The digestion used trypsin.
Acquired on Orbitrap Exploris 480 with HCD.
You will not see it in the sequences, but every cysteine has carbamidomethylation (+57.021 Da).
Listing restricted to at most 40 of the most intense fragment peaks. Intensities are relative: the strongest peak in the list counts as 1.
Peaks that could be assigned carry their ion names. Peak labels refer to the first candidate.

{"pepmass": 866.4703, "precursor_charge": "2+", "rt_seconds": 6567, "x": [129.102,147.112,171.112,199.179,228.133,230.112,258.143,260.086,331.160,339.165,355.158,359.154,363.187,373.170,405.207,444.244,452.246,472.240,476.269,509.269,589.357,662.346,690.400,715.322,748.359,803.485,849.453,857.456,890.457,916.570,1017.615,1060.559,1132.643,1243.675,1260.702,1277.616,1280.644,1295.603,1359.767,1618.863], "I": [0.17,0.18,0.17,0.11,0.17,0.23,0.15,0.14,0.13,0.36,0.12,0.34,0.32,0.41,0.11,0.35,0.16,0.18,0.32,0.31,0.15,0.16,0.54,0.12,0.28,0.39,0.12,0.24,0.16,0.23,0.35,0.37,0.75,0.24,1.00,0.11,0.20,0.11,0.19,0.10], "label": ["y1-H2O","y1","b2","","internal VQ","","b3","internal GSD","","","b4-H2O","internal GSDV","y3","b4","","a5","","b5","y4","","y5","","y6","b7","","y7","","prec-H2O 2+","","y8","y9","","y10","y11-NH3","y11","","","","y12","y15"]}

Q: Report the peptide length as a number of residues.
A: Peptide length = 16 residues.

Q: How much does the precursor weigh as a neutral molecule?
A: Evaluating 2 × (m/z − 1.00728) gives 1730.926 Da.

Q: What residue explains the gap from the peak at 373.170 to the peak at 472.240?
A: The residue matching the gap of 99.070 is valine (V), residue mass 99.068.

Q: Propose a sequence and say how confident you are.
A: IGSDVQDTLITILSEK, confident

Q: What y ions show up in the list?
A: y1, y3, y4, y5, y6, y7, y8, y9, y10, y11, y12 and y15.